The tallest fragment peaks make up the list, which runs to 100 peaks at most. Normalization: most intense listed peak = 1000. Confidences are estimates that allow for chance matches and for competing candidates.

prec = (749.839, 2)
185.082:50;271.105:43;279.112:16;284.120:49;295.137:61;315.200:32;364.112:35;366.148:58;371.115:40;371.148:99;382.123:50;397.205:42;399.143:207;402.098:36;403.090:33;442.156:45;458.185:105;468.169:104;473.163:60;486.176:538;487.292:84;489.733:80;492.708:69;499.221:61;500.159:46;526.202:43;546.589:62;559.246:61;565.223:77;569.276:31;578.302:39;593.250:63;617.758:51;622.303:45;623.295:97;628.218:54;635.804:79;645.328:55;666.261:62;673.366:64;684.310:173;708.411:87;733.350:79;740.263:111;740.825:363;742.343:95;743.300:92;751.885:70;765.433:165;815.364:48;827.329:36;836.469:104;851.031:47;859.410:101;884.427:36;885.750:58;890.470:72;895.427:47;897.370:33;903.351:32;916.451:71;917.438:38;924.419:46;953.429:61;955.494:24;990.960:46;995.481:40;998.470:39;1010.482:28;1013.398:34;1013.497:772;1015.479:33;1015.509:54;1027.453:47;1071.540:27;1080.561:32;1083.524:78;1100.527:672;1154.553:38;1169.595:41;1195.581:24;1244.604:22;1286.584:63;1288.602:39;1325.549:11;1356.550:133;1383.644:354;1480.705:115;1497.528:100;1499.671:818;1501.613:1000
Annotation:
284.120 internal PN[Deamidated]A
382.123 b4-NH3
399.143 b4
458.185 a5
468.169 b5-H2O
486.176 b5
487.292 y4
565.223 b6-H2O
673.366 y6
740.825 p-H2O++
859.410 y8
916.451 y9
995.481 y10-H2O
1013.497 y10
1083.524 y11-NH3
1100.527 y11
1154.553 y12-NH3
1286.584 y13
1383.644 y14
Top candidate: DPN[Deamidated]ASPGDAGEQAIR
Chance of being right: 95%
Modifications: deamidation on N3
Formula: C60H95N19O26
Share of listed intensity explained: 40%
Cleavages seen: 8 of 14
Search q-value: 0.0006
From protein: Vinculin (Vcl, Q64727)
Position in protein: 286-300
Residues the ladder does not order: N3-A4, D8-A9, G10-E11, Q12-R15

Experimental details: Sample species: Mus musculus. Conditions of this sample: material: sperm from caudal epididymis; time: 8 weeks old; multiplexed genotypes: Tmem232 knockout and wild type. Proteolysis was carried out with trypsin. MS instrument: timsTOF Pro. Processing: isotope clusters collapsed and converted to charge 1; other peaks left as measured.